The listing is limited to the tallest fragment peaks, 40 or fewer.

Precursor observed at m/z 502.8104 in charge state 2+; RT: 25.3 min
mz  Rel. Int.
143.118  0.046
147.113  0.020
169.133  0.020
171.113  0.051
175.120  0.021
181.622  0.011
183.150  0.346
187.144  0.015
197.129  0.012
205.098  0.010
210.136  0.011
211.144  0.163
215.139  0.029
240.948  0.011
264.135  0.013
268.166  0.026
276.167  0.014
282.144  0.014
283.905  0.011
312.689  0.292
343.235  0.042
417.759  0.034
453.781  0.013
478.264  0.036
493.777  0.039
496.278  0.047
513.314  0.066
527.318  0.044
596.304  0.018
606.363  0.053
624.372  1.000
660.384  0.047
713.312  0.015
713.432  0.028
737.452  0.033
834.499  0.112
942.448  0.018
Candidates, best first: {"VAPIPPSPVK": "high"}
Modified residues: none
Elemental formula: C48H81N11O12
Calculated mass: 1003.6066 Da
Precursor mass error: -0.4 ppm
Residues the ladder does not order: V1-A2, P6-S7, P8-V9
Annotation: 143.118 [a2] | 147.113 [y1] | 169.133 [int. PV-CO] | 171.113 [b2] | 183.150 [int. PI-CO] | 197.129 [int. PV] | 211.144 [int. PI] | 264.135 [int. PPS-H2O] | 268.166 [b3] | 282.144 [int. PPS] | 312.689 [y6^2] | 343.235 [y3] | 417.759 [y8^2] | 478.264 [int. PPSPV] | 527.318 [y5] | 606.363 [y6-H2O] | 624.372 [y6] | 737.452 [y7]

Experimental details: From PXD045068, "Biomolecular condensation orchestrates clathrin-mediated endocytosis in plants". The sample originates from Arabidopsis thaliana. Sample details: strain: PSB-D; material: cell suspension culture. The enzyme used for digestion was trypsin. Which instrument? Q Exactive.